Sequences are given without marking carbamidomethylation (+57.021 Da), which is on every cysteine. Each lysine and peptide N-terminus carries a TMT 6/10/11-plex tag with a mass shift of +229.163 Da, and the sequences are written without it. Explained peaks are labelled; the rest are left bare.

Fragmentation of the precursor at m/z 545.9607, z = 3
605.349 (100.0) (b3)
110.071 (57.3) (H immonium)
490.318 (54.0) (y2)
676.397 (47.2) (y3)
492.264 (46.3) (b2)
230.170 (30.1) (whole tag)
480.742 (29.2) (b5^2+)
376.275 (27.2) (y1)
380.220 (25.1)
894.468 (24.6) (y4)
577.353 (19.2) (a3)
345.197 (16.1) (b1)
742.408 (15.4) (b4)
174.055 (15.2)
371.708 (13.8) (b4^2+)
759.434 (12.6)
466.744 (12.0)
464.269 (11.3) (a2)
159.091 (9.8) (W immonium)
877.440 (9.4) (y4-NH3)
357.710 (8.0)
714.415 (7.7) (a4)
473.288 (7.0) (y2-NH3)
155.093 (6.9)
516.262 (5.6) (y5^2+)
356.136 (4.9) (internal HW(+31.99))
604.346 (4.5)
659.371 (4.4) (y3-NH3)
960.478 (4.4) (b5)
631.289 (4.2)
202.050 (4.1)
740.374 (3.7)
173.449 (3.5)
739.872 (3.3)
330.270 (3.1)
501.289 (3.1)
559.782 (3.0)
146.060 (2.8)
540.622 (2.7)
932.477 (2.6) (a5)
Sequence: DFLHW(+31.99)WNK
P(correct): 0.90
Modifications: dioxidation on W5
Formula: C73[13C]8H112N16[15N]2O18
Monoisotopic mass: 1634.8611 Da
Precursor error: -0.5 ppm
Matched intensity: 82%
Protein match: NADH dehydrogenase [ubiquinone] iron-sulfur protein 7, mitochondrial (At5g11770, Q42577)
Position in protein: 211-218
Neutral mass: 1634.860 Da

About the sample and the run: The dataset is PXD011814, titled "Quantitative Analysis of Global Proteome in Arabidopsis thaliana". Organism of origin: Arabidopsis thaliana. Quantitative proteomics of Arabidopsis thaliana seedlings comparing the gr1 mutant with wild type. Samples were TMT 6-plex labelled, pooled and fractionated by high pH reverse-phase HPLC, so each run is one fraction of the mixed sample. Digestion enzyme: trypsin. Tandem mass spectra were obtained on Q Exactive by means of HCD fragmentation.